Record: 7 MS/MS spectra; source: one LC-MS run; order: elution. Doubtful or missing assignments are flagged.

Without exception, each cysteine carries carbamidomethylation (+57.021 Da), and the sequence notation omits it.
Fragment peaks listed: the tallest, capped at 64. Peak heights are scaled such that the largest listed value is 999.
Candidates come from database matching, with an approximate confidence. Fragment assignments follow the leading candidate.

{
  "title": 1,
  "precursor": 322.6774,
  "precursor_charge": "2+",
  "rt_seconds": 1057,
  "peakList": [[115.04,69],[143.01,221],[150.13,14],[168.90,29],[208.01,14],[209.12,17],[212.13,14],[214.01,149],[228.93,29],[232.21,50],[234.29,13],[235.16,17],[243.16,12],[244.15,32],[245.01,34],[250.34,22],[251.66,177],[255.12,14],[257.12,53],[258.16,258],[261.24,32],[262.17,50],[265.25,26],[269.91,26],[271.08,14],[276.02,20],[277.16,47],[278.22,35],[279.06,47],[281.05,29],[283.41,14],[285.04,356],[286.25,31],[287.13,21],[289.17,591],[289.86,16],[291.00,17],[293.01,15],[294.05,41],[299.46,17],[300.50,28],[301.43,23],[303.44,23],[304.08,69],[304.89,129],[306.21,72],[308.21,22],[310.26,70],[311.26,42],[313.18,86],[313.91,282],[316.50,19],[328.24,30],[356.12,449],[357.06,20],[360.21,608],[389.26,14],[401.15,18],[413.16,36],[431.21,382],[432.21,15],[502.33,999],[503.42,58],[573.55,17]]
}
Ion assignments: y2 = 232.21, y3 = 289.17, y4 = 360.21, y5 = 431.21, y6 = 502.33, y6^2+ = 251.66, b2 = 143.01, b3 = 214.01, b4 = 285.04, b5 = 356.12, a2 = 115.04, p-H2O^2+ = 313.91, b5 M+1 = 357.06, y5 M+1 = 432.21, y6 M+1 = 503.42
ID: AAAAAGGR - 99%
Error: +0.1 ppm

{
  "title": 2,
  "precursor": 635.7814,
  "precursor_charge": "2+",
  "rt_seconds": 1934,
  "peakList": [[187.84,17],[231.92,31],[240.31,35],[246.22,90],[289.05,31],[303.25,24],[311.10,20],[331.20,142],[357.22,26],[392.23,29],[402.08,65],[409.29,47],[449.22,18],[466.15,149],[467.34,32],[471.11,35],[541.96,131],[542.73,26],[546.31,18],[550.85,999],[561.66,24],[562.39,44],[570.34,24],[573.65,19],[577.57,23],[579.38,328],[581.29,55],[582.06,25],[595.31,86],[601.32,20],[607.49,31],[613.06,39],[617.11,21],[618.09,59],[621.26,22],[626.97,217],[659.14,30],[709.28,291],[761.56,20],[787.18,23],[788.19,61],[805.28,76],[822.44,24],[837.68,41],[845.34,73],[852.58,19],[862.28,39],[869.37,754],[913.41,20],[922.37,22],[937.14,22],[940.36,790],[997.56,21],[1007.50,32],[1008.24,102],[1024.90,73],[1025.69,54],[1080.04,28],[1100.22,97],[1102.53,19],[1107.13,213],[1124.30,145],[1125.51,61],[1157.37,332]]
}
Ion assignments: y2 = 246.22, y3 = 409.29, y4 = 466.15, y5 = 595.31, y6 = 709.28, y7 = 869.37, y8 = 940.36, y9 = 1100.22, y9^2+ = 550.85, y10 = 1157.37, y10^2+ = 579.38, b3 = 331.20, b4 = 402.08, b7 = 805.28, b8 = 862.28, b10 = 1124.30, y3-NH3 = 392.23, y4-NH3 = 449.22, y8-H2O = 922.37, y9-H2O^2+ = 541.96, b6-NH3 = 659.14, b7-H2O = 787.18, b7-NH3 = 788.19, b8-NH3 = 845.34, b9-NH3 = 1008.24, p-H2O^2+ = 626.97, y4 M+1 = 467.34
ID: IGCACNEGYVK - 99%
Error: +0.0 ppm

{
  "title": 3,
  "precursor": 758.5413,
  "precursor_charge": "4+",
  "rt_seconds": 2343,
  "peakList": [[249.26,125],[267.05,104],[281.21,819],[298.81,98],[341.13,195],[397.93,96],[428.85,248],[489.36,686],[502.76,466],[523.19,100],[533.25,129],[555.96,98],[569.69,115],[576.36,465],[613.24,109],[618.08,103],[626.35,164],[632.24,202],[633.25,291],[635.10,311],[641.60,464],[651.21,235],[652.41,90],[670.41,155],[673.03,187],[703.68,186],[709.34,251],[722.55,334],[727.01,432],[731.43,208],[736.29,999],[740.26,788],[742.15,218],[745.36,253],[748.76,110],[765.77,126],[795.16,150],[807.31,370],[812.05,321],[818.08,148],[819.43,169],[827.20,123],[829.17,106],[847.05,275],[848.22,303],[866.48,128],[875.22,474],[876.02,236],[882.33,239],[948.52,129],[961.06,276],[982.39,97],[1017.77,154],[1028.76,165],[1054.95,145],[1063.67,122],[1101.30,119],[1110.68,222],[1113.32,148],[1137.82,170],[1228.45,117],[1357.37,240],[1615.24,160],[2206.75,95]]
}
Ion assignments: y4 = 489.36, y5 = 576.36, y6 = 736.29, y7 = 807.31, y16^2+ = 847.05, y17^2+ = 875.22, b5 = 635.10, b6 = 795.16, b7 = 882.33, b10^2+ = 555.96, b11^2+ = 613.24, b13^2+ = 670.41, b15^2+ = 727.01, b21^2+ = 1063.67, b22^2+ = 1113.32, b24^2+ = 1228.45, y17-H2O^2+ = 866.48, b22-H2O = 2206.75
ID: QCSCVCSGGNN[Deamidated]GGGGNNNVCAVACSPGCR - 65%; QCSCVCSGGN[Deamidated]NGGGGNNNVCAVACSPGCR - 25%

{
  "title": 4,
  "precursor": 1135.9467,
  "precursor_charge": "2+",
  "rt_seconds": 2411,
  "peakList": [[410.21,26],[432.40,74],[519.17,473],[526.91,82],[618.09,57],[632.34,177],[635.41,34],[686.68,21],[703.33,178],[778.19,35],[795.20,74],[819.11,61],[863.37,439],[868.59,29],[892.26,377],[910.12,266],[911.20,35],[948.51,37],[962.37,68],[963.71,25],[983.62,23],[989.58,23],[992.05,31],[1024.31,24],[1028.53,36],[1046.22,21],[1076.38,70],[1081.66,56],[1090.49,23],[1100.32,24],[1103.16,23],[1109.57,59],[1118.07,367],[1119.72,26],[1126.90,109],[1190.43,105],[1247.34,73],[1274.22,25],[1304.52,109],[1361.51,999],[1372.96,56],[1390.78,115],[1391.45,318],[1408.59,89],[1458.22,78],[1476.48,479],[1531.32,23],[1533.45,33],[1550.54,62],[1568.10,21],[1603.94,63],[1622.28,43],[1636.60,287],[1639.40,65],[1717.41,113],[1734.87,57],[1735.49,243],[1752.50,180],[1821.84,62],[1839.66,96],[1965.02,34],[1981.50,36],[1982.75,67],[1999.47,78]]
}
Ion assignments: y4 = 519.17, y5 = 632.34, y6 = 703.33, y7 = 863.37, y8 = 962.37, y9 = 1076.38, y11 = 1190.43, y13 = 1304.52, y14 = 1361.51, y15 = 1476.48, y16 = 1636.60, y18^2+ = 948.51, y19 = 1982.75, y19^2+ = 992.05, b6 = 795.20, b7 = 910.12, b9 = 1024.31, b14 = 1408.59, b16 = 1639.40, b17 = 1752.50, b18 = 1839.66, b5-NH3 = 618.09, b6-NH3 = 778.19, b7-H2O = 892.26, b14-NH3 = 1391.45, b15-H2O = 1550.54, b17-NH3 or y17 = 1735.49, p-H2O^2+ = 1126.90, b7 M+1 = 911.20
ID: QCSCVCN[Deamidated]GGGGGNVCAISCPR - 99%
Error: +1.5 ppm

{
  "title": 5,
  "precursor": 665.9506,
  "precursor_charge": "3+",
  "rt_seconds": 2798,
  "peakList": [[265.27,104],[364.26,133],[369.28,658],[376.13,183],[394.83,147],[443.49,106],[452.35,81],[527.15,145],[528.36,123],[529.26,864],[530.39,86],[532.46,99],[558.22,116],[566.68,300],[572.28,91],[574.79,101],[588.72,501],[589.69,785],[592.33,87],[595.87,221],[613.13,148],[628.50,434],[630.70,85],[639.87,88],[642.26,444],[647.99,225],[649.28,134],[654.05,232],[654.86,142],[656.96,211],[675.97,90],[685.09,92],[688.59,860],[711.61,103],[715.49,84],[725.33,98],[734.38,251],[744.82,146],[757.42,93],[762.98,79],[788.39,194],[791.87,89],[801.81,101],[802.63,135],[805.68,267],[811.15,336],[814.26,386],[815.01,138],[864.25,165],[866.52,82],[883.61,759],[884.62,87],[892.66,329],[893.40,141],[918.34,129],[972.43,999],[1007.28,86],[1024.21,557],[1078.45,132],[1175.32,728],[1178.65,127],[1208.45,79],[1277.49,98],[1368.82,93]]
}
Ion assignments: y3 = 369.28, y4 = 529.26, y4^2+ = 265.27, y5 = 628.50, y6 = 788.39, y6^2+ = 394.83, y8 = 972.43, y9^2+ = 566.68, y14^2+ = 811.15, y15^2+ = 892.66, b3 = 376.13, b8 = 864.25, b9 = 1024.21, b11 = 1208.45, b12^2+ = 685.09, b13^2+ = 734.38, b14^2+ = 814.26, b11-H2O^2+ = 595.87, b12-H2O^2+ = 675.97, y4 M+1 = 530.39
ID: LVYN[Deamidated]GNSDCPSCVCPPR - 60%; LVYNGN[Deamidated]SDCPSCVCPPR - 35%
Same sequence; the site is what is uncertain.

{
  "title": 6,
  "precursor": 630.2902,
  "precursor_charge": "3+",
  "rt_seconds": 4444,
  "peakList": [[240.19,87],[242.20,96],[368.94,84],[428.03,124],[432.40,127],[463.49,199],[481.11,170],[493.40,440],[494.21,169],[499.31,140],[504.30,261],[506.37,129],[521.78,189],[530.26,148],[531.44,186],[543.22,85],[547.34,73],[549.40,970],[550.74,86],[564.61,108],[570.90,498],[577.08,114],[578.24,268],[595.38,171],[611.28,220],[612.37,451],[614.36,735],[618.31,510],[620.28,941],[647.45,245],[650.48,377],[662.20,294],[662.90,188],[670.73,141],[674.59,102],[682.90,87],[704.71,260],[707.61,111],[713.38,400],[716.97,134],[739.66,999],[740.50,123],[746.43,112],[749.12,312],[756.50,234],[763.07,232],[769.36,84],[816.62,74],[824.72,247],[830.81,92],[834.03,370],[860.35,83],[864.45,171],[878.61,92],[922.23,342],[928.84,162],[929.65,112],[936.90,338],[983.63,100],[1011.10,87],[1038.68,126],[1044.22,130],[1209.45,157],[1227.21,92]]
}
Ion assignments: y5 = 549.40, y6 = 662.20, y10^2+ = 570.90, y11^2+ = 620.28, y13^2+ = 713.38, b7 = 749.12, b8 = 864.45, b9^2+ = 506.37, b11 = 1227.21, b11^2+ = 614.36, b12^2+ = 670.73, y14^2+ or y7 = 763.07
ID: YSNVGEVDFN[Deamidated]TIGETSR - 98%
Error: +0.1 ppm

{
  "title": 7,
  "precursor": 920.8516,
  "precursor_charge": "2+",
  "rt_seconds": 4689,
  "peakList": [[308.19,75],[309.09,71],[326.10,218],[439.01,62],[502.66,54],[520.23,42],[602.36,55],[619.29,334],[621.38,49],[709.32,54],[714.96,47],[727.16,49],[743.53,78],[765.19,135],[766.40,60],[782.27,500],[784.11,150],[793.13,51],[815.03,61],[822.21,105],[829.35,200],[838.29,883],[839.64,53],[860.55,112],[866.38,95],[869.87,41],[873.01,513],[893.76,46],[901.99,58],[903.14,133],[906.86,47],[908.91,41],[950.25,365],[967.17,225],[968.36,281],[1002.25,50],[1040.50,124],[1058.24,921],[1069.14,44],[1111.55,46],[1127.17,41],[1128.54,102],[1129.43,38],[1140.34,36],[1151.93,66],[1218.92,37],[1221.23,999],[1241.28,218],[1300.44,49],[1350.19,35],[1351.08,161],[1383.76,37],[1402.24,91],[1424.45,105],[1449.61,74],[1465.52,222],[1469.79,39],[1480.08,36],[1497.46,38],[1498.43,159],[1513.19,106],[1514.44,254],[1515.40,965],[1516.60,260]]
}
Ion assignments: y2 = 326.10, y3 = 439.01, y6 = 873.01, y8 = 1058.24, y9 = 1221.23, y10 = 1350.19, y11 = 1465.52, b8 = 968.36, b9 = 1128.54, b11 = 1402.24, b12 = 1515.40, b6-H2O = 765.19, b7-H2O = 822.21, b8-H2O = 950.25, b12-H2O = 1497.46, b12-NH3 = 1498.43, b9 M+1 = 1129.43
ID: VEFN[Deamidated]EYGQCNCICF - 55%; VEFNEYGQ[Deamidated]CNCICF - 40%
Same sequence; the site is what is uncertain.

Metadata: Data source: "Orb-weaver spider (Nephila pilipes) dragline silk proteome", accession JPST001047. Sample source (organism): Nephila pilipes. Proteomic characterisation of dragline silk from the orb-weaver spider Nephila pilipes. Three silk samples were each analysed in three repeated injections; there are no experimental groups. The sample: material: dragline silk. Proteolysis: trypsin. Acquired on LTQ Orbitrap. Fragments were measured at unit resolution, so match them within 0.5 m/z.